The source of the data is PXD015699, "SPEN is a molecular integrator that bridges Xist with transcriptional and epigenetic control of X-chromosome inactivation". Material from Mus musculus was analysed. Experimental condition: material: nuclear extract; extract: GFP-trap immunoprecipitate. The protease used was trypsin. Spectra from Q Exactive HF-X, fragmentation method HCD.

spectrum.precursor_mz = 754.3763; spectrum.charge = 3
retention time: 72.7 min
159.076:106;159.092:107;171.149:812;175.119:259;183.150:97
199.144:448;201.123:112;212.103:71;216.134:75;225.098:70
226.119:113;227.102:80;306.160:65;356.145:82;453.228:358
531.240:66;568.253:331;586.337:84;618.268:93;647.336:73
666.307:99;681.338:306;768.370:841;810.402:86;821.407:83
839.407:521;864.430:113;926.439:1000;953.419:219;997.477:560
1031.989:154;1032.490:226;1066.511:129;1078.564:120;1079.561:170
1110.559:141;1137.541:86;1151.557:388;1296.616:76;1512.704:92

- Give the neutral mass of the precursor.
  Subtract 1.00728 from the m/z and multiply the result by 3: 2260.107 Da.

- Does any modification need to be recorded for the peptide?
  No, none to report.

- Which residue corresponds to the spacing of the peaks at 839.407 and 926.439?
  Delta = 87.032; match: serine (S) (residue mass 87.032).

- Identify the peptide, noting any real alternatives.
  VVSTFSKDTGELASASLDFMR (0.99)

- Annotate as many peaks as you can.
  175.119 → y1
306.160 → y2
453.228 → y3
568.253 → y4
681.338 → y5
768.370 → y6
839.407 → y7
926.439 → y8
997.477 → y9
1110.559 → y10
1296.616 → y12
1512.704 → y14
1031.989 → y19(2+)
199.144 → b2
1151.557 → b11
171.149 → a2
159.076 → TG internal
201.123 → SL internal
216.134 → SK internal
1032.490 → y19(2+) iso1

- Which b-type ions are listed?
  b2 and b11.

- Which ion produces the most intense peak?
  The peak at m/z 926.439 is assigned to y8, which represents the last 8 residues (SASLDFMR), charge 1+.